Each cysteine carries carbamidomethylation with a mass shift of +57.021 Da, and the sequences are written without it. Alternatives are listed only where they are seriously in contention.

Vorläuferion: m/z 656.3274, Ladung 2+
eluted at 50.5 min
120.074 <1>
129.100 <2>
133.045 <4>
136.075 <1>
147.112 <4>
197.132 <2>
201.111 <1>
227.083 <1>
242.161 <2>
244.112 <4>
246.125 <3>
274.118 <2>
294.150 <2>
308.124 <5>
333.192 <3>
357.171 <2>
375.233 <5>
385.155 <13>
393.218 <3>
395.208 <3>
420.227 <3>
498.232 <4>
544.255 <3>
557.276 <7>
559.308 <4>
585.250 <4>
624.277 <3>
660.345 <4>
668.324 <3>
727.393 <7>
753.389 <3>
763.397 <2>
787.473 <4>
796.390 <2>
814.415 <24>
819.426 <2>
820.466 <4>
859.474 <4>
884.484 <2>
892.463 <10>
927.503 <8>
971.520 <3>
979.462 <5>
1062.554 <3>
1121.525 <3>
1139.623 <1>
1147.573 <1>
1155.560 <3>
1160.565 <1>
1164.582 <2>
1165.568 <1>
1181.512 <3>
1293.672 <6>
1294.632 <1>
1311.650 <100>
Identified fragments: {"147.112": "y1 +K", "333.192": "y2 +W", "420.227": "y3 +S", "557.276": "y4 +H", "727.393": "y6 +GL", "814.415": "y7 +S", "927.503": "y8 +L", "544.255": "y9++ +C", "385.155": "b3 +[Gln->pyro-Glu]-QIC", "498.232": "b4 +L", "585.250": "b5 +S", "892.463": "b8 +GLH", "979.462": "b9 +S", "1165.568": "b10 +W", "129.100": "y1-H2O", "796.390": "y7-H2O", "624.277": "b6-H2O", "1147.573": "b10-H2O", "197.132": "a2", "357.171": "a3", "1311.650": "precursor", "395.208": "int. SGLH", "133.045": "immonium C(cam)"}
Peptide matches:
* [Gln->pyro-Glu]-QICLSGLHSWK, probability 99%
Modifications: cyclisation to pyroglutamate on the N-terminus
Chemical formula: C59H90N16O16S
Monoisotopic mass: 1310.6441 Da
Mass error: -3.0 ppm
Measured neutral mass: 1310.640 Da
Stretches of unproven order: Q1-I2, G6-L7

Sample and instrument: The proteins were cleaved with trypsin.